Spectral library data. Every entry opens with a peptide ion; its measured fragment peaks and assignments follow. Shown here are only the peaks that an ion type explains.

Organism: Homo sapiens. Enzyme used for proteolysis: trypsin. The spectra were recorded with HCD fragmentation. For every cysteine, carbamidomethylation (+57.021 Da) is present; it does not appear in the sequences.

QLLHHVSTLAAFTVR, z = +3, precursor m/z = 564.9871
(664.377, 1.00) = y6
(593.338, 0.66) = y5
(522.303, 0.41) = y4
(120.080, 0.39) = imm F
(965.538, 0.36) = y9
(777.462, 0.31) = y7
(214.154, 0.25) = a2
(375.233, 0.24) = y3
(110.071, 0.22) = imm H
(450.243, 0.21) = b8-NH3 2+
(878.510, 0.20) = y8
(449.748, 0.19) = b8-H2O 2+
(175.118, 0.19) = y1
(474.283, 0.18) = b4-H2O
(201.123, 0.18) = TV internal
(612.332, 0.16) = b5-NH3
(601.342, 0.14) = y11 2+
(1064.625, 0.13) = y10
(898.499, 0.11) = b8-H2O
(399.224, 0.11) = b7-H2O 2+
(173.128, 0.11) = TV-CO internal
(306.175, 0.11) = b5-H2O 2+
(542.306, 0.10) = b10-NH3 2+
(306.672, 0.10) = b5-NH3 2+
(183.112, 0.10) = TV-H2O internal
(711.402, 0.10) = b6-NH3
(629.360, 0.10) = b5
(355.708, 0.09) = b6-H2O 2+
(475.270, 0.09) = b4-NH3
(611.343, 0.09) = b5-H2O
Match confidence: very high

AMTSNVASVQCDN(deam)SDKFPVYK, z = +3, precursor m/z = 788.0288
(879.902, 1.00) = y15 2+
(506.299, 0.70) = y4
(310.177, 0.44) = y2
(175.090, 0.44) = a2
(844.386, 0.37) = y14 2+
(203.085, 0.30) = b2
(986.462, 0.29) = y17 2+
(1080.500, 0.27) = y19 2+
(304.132, 0.26) = b3
(1373.602, 0.26) = y11
(1098.550, 0.24) = y9
(742.827, 0.24) = y12-NH3 2+
(751.336, 0.24) = y12 2+
(983.514, 0.23) = y8
(929.440, 0.20) = y16 2+
(1029.979, 0.20) = y18 2+
(653.366, 0.17) = y5
(303.129, 0.16) = TSN internal
(1502.662, 0.16) = y12 isotope
(781.459, 0.16) = y6
(742.328, 0.14) = y12-H2O 2+
(1501.661, 0.14) = y12
(372.188, 0.13) = SNVA internal
(604.275, 0.13) = b6
(587.251, 0.09) = b6-NH3
(1213.577, 0.08) = y10
(800.869, 0.08) = y13 2+
(1687.745, 0.08) = y14
(870.899, 0.08) = y15-H2O 2+
Match confidence: very high

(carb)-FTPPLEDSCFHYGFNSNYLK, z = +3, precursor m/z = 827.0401
(120.081, 1.00) = imm F
(163.087, 0.61) = a1
(191.081, 0.52) = b1
(110.072, 0.43) = imm H
(730.331, 0.43) = y18 3+ isotope
(136.076, 0.42) = imm Y
(942.467, 0.37) = y8
(147.113, 0.34) = y1
(1105.531, 0.32) = y9
(1045.967, 0.30) = y17 2+
(729.999, 0.26) = y18 3+
(129.102, 0.25) = y1-H2O
(183.149, 0.24) = PL-CO internal
(1094.495, 0.20) = y18 2+
(130.086, 0.19) = y1-NH3
(211.144, 0.19) = PL internal
(260.197, 0.14) = y2
(997.437, 0.13) = y16 2+
(552.268, 0.11) = PPLED internal
(1242.585, 0.11) = y10
(697.645, 0.10) = y17 3+
(940.902, 0.10) = y15 2+
(775.345, 0.09) = y12 2+
(292.130, 0.09) = b2
(274.119, 0.09) = b2-H2O
(819.365, 0.08) = y13 2+ isotope
(455.212, 0.07) = PLED internal
(738.370, 0.07) = y6
(818.858, 0.07) = y13 2+
(423.259, 0.07) = y3
Match confidence: very high

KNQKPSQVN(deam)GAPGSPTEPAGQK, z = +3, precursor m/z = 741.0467
(1068.532, 1.00) = y11
(827.427, 0.74) = y8
(534.771, 0.73) = y11 2+
(500.284, 0.69) = y5
(1153.609, 0.48) = b11
(971.476, 0.28) = y10
(577.302, 0.25) = b11 2+
(1311.625, 0.25) = y14
(414.217, 0.23) = y8 2+
(513.272, 0.23) = b9 2+
(448.729, 0.20) = y9-H2O 2+
(1196.588, 0.18) = y13
(242.113, 0.18) = PGS internal
(1135.593, 0.16) = b11-H2O
(499.300, 0.16) = b4
(354.177, 0.14) = b3-NH3
(526.264, 0.13) = y11-NH3 2+
(910.514, 0.13) = b8
(914.459, 0.09) = y9
(568.792, 0.08) = b11-NH3 2+
(371.203, 0.08) = b3
(730.380, 0.07) = y7
(313.152, 0.06) = PSQ internal
(412.218, 0.06) = PSQV internal
(1136.571, 0.06) = b11-NH3
(155.082, 0.06) = PG internal
(811.435, 0.05) = b7
(629.326, 0.05) = y6
(455.754, 0.05) = b8 2+
(244.093, 0.04) = N(deam)GA internal
(295.141, 0.04) = PSQ-H2O internal
(243.111, 0.04) = NQ internal
(332.193, 0.04) = y3
Match confidence: very high

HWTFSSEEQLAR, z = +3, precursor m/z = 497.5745
(120.081, 1.00) = imm F
(616.341, 0.72) = y5
(359.240, 0.72) = y3
(324.145, 0.69) = b2
(175.119, 0.67) = y1
(487.299, 0.63) = y4
(246.156, 0.61) = y2
(110.072, 0.47) = imm H
(425.193, 0.32) = b3
(296.153, 0.25) = a2
(470.274, 0.24) = y4-NH3
(745.385, 0.23) = y6
(572.264, 0.22) = b4
(598.328, 0.20) = y5-H2O
(832.413, 0.17) = y7
(199.071, 0.17) = SE-H2O internal
(159.092, 0.14) = imm W
(875.362, 0.14) = b7
(659.289, 0.13) = b5
(217.082, 0.12) = SE internal
(554.252, 0.12) = b4-H2O
(469.285, 0.10) = y4-H2O
Match confidence: very high

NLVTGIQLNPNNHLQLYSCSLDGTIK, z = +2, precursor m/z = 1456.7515
(1959.970, 1.00) = y17
(1448.247, 0.87) = p-NH3 2+
(418.266, 0.74) = y4
(980.468, 0.65) = y9
(2074.022, 0.37) = y18
(1143.546, 0.35) = y10
(327.203, 0.32) = b3
(953.542, 0.32) = b9
(1256.603, 0.31) = y11
(839.502, 0.30) = b8
(1384.687, 0.30) = y12
(1447.732, 0.29) = p-H2O 2+
(228.134, 0.27) = b2
(598.359, 0.25) = b6
(1634.803, 0.24) = y14
(726.415, 0.23) = b7
(1656.877, 0.23) = b15
(2495.226, 0.22) = b22
(1293.642, 0.21) = y23 2+
(1942.946, 0.21) = y17-NH3
(1243.126, 0.21) = y22 2+
(1497.770, 0.21) = y13
(200.139, 0.20) = a2
(893.442, 0.19) = y8
(1769.960, 0.18) = b16
(1933.020, 0.18) = b17
(733.411, 0.18) = y7
(581.335, 0.17) = b6-NH3
(2056.973, 0.16) = y18-NH3
(533.293, 0.11) = y5
(467.262, 0.10) = b5-H2O
(428.253, 0.10) = b4
(2187.089, 0.10) = y19
(1149.569, 0.09) = y20-NH3 2+
(485.271, 0.09) = b5
(400.216, 0.08) = TGIQ internal
Match confidence: very high